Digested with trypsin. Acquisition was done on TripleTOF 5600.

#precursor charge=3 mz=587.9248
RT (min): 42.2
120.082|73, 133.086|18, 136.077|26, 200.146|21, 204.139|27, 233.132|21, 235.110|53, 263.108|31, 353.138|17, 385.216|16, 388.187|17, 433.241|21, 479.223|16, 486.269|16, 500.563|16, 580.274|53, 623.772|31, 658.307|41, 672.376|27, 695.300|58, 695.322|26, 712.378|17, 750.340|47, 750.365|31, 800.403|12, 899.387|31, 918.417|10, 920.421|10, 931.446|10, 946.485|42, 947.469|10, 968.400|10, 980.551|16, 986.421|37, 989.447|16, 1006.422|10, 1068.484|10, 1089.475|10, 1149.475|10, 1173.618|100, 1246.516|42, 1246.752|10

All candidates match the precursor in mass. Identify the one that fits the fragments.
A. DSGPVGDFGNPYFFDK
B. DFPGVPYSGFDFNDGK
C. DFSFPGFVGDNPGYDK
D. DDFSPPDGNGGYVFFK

B: DFPGVPYSGFDFNDGK.

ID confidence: 0.99
Assigned peaks: {"120.08": "Imm-F", "136.08": "Imm-Y", "235.11": "a2+", "500.56": "y14+++", "580.27": "y5+", "623.77": "y11++", "695.30": "y6+", "750.34": "y14++", "899.39": "y8+", "920.42": "b9+", "968.40": "y9-H2O+", "986.42": "y9+", "1149.48": "y10+", "1246.52": "y11+"}